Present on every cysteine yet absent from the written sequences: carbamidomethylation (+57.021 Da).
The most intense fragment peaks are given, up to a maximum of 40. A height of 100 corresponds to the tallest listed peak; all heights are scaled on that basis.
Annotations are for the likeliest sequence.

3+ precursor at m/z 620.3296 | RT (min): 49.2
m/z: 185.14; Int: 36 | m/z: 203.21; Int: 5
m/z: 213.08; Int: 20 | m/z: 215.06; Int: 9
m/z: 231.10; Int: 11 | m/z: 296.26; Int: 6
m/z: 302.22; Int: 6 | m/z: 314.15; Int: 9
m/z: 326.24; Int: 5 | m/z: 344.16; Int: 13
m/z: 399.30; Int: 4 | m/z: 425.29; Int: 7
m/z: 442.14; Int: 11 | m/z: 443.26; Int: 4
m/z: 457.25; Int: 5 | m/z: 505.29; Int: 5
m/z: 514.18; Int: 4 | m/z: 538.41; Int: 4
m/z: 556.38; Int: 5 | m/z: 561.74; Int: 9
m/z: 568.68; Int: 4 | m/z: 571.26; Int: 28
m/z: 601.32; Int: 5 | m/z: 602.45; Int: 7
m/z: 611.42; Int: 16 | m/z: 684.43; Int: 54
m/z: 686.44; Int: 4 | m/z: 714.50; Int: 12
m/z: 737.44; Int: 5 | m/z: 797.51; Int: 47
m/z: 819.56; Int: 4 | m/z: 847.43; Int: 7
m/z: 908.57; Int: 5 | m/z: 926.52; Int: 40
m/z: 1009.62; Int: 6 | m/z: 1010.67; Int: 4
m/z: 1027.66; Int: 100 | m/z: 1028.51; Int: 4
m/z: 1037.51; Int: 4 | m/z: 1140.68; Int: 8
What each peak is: no assignments
Putative IDs: no confident match

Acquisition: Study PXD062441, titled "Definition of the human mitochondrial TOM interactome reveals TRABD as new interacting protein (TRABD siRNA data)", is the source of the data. Species sampled: Homo sapiens. Conditions of this sample: strain: HEK293 Flp-In T-REx; material: whole cell lysate; medium: SILAC DMEM high glucose with 10% dialyzed FBS; time: 72 h after siRNA transfection; silac mix: TRABD siRNA versus non-targeting siRNA. Enzyme used for proteolysis: trypsin. Note that the data were acquired on Orbitrap Ascend with HCD fragmentation. Fragment tolerance: 0.5 m/z.